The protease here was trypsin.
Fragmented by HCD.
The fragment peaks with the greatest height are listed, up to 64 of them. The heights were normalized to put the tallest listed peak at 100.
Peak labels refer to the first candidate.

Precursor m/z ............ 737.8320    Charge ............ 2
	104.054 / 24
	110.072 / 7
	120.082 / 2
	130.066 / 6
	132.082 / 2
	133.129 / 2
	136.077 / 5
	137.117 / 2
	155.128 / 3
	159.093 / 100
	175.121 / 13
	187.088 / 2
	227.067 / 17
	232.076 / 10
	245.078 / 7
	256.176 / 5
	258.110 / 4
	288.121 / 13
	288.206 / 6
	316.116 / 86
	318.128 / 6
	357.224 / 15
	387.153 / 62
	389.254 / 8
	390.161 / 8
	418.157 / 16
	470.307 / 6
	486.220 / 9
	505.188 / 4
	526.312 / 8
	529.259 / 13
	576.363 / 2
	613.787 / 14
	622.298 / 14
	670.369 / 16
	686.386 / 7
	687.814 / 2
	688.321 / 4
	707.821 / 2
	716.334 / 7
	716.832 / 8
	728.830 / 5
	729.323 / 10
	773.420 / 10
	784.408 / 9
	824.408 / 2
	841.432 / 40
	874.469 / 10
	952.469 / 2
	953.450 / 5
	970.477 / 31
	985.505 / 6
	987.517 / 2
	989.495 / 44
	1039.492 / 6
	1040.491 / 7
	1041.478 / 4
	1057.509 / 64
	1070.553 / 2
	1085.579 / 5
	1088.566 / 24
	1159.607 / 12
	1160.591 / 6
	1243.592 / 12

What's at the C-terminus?
Arginine [R].

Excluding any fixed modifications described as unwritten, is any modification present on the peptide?
Yes, the following: carbamylation on the N-terminus.

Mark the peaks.
m/z 159.093: imm. W
m/z 1057.509: y10
m/z 841.432: y8
m/z 970.477: y9
m/z 104.054: imm. M
m/z 670.369: y6
m/z 418.157: b3
m/z 613.787: y11-NH3^2
m/z 622.298: y11^2
m/z 175.121: y1
m/z 529.259: y10^2
m/z 1243.592: y11
m/z 232.076: b2
m/z 729.323: parent-NH3^2
m/z 784.408: y7
m/z 390.161: a3
m/z 526.312: y4
m/z 389.254: y3
m/z 1040.491: y10-NH3
m/z 110.072: imm. H
m/z 318.128: internal-MW
m/z 288.206: y2
m/z 1039.492: y10-H2O
m/z 728.830: parent-H2O^2
m/z 953.450: y9-NH3
m/z 505.188: b4
m/z 952.469: y9-H2O
m/z 687.814: y12^2
m/z 824.408: y8-NH3

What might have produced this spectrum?
[Carbamyl]-GMWSEGNGSHTIR
P(correct): 99%
Competing matches: none

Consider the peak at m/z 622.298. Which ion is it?
The peak at m/z 622.298 is assigned to y11^2, which represents the last 11 residues (WSEGNGSHTIR), charge 2+.